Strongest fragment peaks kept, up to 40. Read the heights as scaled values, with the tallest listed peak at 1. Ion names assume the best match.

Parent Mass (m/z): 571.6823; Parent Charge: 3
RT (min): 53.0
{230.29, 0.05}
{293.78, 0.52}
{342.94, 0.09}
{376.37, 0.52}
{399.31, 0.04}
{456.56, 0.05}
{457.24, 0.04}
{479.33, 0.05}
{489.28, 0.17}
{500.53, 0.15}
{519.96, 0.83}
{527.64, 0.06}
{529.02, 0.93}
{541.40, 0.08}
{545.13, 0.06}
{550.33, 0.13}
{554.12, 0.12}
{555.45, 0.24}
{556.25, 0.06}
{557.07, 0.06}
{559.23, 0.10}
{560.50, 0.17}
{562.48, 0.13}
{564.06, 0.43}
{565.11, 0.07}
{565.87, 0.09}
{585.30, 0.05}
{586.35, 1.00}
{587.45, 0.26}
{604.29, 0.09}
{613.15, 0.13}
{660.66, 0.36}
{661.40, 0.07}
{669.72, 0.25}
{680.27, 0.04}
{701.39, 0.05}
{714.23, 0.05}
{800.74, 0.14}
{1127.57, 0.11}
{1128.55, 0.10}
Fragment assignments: 376.37 y(1), 489.28 y(2), 586.35 y(3), 293.78 y(3)++, 585.30 b(3), 342.94 b(4)++, 399.31 b(5)++, 457.24 b(6)++, 500.53 b(7)++, 529.02 b(8)++, 1127.57 b(9), 613.15 b(10)++, 669.72 b(11)++, 519.96 b(8)-H2O++, 555.45 b(9)-H2O++, 604.29 b(10)-NH3++ or b(10)-H2O++, 565.87 prec-H2O+++, 587.45 y(3) M+1
Assignment: (+229.16)-GQK(+42.01)VLDSGAPIK(+229.16) (very strong, 99%)
Modified residues: a TMT 6/10/11-plex tag on the N-terminus, acetylation on K3 and a TMT 6/10/11-plex tag on K12
Molecular formula: C71[13C]8H135N17[15N]2O22
Calculated monoisotopic mass: 1712.0238 Da
Error: +0.7 ppm
Share of listed intensity explained: 69%
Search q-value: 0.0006
Source protein: ATP synthase F(1) complex subunit beta, mitochondrial (ATP5F1B, P06576)
Position in protein: 122-133
Organism: Homo sapiens
Neutral mass: 1712.025 Da
Order not shown by the fragments: G1-K3

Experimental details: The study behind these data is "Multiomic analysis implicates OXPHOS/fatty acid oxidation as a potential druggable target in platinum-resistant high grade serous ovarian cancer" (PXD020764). organism=Homo sapiens. Experimental condition: material: cells; health: high grade serous ovarian cancer; extract: acetyl-lysine peptide enrichment (acetylome); multiplexed conditions: cell line pairs (platinum-sensitive and resistant), carboplatin 8 h, 24 h or vehicle, plus bridge channel. Digest: trypsin. Setup: Orbitrap Fusion, CID. MS2 resolution: low (0.5 m/z tolerance).